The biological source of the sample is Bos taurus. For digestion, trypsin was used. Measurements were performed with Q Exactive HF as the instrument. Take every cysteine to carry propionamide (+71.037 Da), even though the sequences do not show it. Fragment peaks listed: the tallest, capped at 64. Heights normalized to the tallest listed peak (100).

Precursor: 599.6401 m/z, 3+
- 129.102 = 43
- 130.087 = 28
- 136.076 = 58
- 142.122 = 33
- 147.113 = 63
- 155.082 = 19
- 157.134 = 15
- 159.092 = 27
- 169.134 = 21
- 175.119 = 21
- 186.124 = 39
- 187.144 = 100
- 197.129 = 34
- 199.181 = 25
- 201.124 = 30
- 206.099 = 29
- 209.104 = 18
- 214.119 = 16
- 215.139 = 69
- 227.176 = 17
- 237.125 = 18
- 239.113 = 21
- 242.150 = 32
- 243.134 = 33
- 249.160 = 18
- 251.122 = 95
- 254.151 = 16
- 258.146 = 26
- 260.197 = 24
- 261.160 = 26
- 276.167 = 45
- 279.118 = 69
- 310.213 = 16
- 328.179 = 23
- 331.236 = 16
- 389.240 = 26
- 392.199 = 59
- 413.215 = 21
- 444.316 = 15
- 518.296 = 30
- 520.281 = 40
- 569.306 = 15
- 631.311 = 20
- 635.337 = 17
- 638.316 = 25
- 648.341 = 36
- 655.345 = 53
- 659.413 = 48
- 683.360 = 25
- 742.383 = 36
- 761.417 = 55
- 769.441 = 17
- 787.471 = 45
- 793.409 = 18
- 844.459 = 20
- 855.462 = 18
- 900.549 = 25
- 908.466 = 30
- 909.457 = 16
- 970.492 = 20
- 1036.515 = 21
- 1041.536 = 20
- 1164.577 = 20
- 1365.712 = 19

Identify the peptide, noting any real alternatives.
MFLLQGAQM[Oxidation]LQMLEK, firm

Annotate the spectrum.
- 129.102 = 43 [y1-H2O]
- 130.087 = 28 [y1-NH3]
- 136.076 = 58 [unassigned]
- 142.122 = 33 [unassigned]
- 147.113 = 63 [y1]
- 155.082 = 19 [unassigned]
- 157.134 = 15 [unassigned]
- 159.092 = 27 [unassigned]
- 169.134 = 21 [unassigned]
- 175.119 = 21 [unassigned]
- 186.124 = 39 [unassigned]
- 187.144 = 100 [unassigned]
- 197.129 = 34 [unassigned]
- 199.181 = 25 [unassigned]
- 201.124 = 30 [unassigned]
- 206.099 = 29 [unassigned]
- 209.104 = 18 [unassigned]
- 214.119 = 16 [unassigned]
- 215.139 = 69 [unassigned]
- 227.176 = 17 [unassigned]
- 237.125 = 18 [unassigned]
- 239.113 = 21 [unassigned]
- 242.150 = 32 [unassigned]
- 243.134 = 33 [unassigned]
- 249.160 = 18 [unassigned]
- 251.122 = 95 [a2]
- 254.151 = 16 [unassigned]
- 258.146 = 26 [y2-H2O]
- 260.197 = 24 [unassigned]
- 261.160 = 26 [unassigned]
- 276.167 = 45 [unassigned]
- 279.118 = 69 [b2]
- 310.213 = 16 [unassigned]
- 328.179 = 23 [unassigned]
- 331.236 = 16 [unassigned]
- 389.240 = 26 [y3]
- 392.199 = 59 [b3]
- 413.215 = 21 [unassigned]
- 444.316 = 15 [unassigned]
- 518.296 = 30 [unassigned]
- 520.281 = 40 [y4]
- 569.306 = 15 [unassigned]
- 631.311 = 20 [y5-NH3]
- 635.337 = 17 [unassigned]
- 638.316 = 25 [y11-NH3^2+]
- 648.341 = 36 [y5]
- 655.345 = 53 [unassigned]
- 659.413 = 48 [unassigned]
- 683.360 = 25 [unassigned]
- 742.383 = 36 [unassigned]
- 761.417 = 55 [unassigned]
- 769.441 = 17 [unassigned]
- 787.471 = 45 [unassigned]
- 793.409 = 18 [unassigned]
- 844.459 = 20 [y7-CH4SO]
- 855.462 = 18 [unassigned]
- 900.549 = 25 [unassigned]
- 908.466 = 30 [y7]
- 909.457 = 16 [unassigned]
- 970.492 = 20 [unassigned]
- 1036.515 = 21 [unassigned]
- 1041.536 = 20 [unassigned]
- 1164.577 = 20 [y10]
- 1365.712 = 19 [unassigned]
Likely also present: NVQALEIELQSQLALK (3+, m/z 599.67): b2 214.119, y2 260.197, y3 331.236, b4 413.215, y4 444.316, b6 655.345, y6 659.413, y7 787.471, y8 900.549